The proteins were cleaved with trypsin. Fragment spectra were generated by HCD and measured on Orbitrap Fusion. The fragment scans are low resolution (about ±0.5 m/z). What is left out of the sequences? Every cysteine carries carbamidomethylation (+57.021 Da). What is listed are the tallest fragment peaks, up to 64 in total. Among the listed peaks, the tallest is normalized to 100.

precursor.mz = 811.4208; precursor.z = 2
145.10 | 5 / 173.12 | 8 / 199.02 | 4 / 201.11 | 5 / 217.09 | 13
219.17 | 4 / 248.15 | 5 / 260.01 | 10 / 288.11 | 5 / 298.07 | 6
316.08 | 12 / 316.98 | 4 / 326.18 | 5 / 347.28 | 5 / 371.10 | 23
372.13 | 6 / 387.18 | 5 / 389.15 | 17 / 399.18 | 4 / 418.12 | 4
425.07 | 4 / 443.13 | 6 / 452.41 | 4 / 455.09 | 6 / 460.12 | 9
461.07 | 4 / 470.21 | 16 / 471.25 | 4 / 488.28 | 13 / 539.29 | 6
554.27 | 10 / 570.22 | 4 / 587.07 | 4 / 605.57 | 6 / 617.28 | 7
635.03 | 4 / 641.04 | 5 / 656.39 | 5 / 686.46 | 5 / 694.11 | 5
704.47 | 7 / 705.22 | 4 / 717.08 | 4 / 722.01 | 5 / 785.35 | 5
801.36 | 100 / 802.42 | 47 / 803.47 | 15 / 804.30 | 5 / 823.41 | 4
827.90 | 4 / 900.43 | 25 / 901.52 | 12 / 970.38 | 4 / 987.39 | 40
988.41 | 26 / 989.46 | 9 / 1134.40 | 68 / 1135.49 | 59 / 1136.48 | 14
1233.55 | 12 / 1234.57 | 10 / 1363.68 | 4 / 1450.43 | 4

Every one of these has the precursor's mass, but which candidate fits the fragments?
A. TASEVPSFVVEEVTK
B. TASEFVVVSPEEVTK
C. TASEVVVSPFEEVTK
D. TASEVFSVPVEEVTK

D fits best.

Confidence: near certain
Peaks accounted for: [(248.15, "y2"), (347.28, "y3"), (704.47, "y6"), (801.36, "y7"), (900.43, "y8"), (987.39, "y9"), (1134.40, "y10"), (1233.55, "y11"), (173.12, "b2"), (260.01, "b3"), (389.15, "b4"), (488.28, "b5"), (970.38, "y9-NH3"), (371.10, "b4-H2O"), (470.21, "b5-H2O"), (145.10, "a2"), (460.12, "a5"), (372.13, "b4-H2O isotope"), (471.25, "b5-H2O isotope"), (901.52, "y8 isotope"), (988.41, "y9 isotope"), (1135.49, "y10 isotope"), (1234.57, "y11 isotope")]